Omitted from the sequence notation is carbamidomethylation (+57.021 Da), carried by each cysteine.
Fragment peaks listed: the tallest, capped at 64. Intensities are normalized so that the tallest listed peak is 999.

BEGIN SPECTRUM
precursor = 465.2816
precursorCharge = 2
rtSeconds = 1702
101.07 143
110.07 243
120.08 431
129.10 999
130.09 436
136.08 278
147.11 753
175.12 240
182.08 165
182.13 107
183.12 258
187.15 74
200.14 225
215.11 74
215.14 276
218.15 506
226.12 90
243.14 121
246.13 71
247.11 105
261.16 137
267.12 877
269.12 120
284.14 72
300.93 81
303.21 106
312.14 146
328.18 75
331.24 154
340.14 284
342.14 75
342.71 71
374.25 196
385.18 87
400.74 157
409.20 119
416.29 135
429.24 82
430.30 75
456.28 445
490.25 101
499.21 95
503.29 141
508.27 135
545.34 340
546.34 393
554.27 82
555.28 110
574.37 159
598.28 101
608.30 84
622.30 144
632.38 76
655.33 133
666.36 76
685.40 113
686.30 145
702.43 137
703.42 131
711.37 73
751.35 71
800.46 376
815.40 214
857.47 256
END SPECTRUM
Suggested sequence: QVQTVAGVK
Confidence: very high, 98%
Modifications: none
Molecular formula: C40H72N12O13
Calculated mass: 928.5342 Da
Error: +15.5 ppm
Explained intensity: 22%
Backbone bonds with an ion: 4 of 8
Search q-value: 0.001
Taxon: Carnobacterium divergens
Order taken from the database: Q1-V2, T4-V5, A6-V8
Fragment matches: 147.11: y1, 374.25: y4, 574.37: y6, 702.43: y7, 130.09: y1-NH3, 685.40: y7-NH3, 342.71: y7-H2O^2, 666.36: b7-H2O, 101.07: a1, 200.14: a2, 456.28: precursor-H2O^2

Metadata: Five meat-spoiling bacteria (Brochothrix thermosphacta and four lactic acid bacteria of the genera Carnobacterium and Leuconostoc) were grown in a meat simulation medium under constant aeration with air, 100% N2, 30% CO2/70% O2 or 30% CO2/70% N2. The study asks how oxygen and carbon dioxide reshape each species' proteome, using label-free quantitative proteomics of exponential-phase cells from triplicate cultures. Experimental condition: material: bacterial cells; medium: meat simulation medium; time: exponential growth phase. Protease used: trypsin. Acquired on Q Exactive HF-X with HCD.